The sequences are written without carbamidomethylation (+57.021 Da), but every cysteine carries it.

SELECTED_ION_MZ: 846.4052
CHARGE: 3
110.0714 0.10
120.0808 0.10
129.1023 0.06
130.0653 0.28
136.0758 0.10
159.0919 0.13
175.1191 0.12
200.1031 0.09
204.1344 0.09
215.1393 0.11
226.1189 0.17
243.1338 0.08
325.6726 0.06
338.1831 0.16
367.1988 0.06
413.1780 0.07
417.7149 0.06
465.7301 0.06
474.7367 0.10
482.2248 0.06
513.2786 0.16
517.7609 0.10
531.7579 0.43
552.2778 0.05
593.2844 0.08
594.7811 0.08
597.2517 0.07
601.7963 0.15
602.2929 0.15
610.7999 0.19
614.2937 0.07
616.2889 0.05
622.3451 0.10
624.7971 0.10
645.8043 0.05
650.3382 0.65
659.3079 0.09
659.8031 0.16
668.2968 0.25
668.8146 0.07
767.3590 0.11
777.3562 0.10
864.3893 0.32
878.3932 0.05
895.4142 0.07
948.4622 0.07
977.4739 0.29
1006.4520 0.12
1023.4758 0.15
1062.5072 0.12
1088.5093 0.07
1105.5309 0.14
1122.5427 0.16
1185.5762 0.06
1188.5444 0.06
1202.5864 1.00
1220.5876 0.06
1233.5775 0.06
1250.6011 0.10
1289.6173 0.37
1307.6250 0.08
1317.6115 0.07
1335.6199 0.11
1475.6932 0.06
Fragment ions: y1 +R (175.1191); y2 +Y (338.1831); y4 +FE (614.2937); y5 +Y (777.3562); y6 +S (864.3893); y7 +L (977.4739); y8 +Q (1105.5309); y9 +P (1202.5864); y9^2 (601.7963); y10 +S (1289.6173); y11 +W (1475.6932); b4 (513.2786); b5 +H (650.3382); b5^2 (325.6726); b7^2 +PS (417.7149); b8 +N (948.4622); b8^2 (474.7367); b9 +N (1062.5072); b9^2 (531.7579); b10^2 +W (624.7971); b11 +S (1335.6199); y8-NH3 (1088.5093); y9-NH3^2 (593.2844); b8-H2O^2 (465.7301); b10-NH3^2 (616.2889); b11-H2O (1317.6115); b11-H2O^2 (659.3079); b11-NH3^2 (659.8031); a5 (622.3451); a11 (1307.6250); int(PQ) (226.1189); int(PSNN) (413.1780); imm. H (110.0714); imm. F (120.0808); imm. Y (136.0758); imm. W (159.0919); y9^2 isotope (602.2929)
Best candidate: RLNEHPSNNWSPQLSYFEYR
Confidence in the match: high, 99%
Modifications: none
Molecular formula: C114H161N33O34
Mass error: +2.1 ppm
Cleavages seen: 14 of 19
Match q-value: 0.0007
Protein match: Laminin subunit gamma-2 (LAMC2, Q13753)
Position in protein: 318-337
Species: Homo sapiens
Cleavage: one end was not made by the enzyme
Residues the ladder does not order: R1-E4, P6-S7, F17-E18

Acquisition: Sample: Homo sapiens. Recorded for this sample: material: integrin adhesion complexes from keratinocytes; time: 72 h culture; extract: DTBP-crosslinked integrin adhesion complex isolation, in-gel trypsin digestion. Digestion protease: trypsin. Acquisition was done on Q Exactive HF.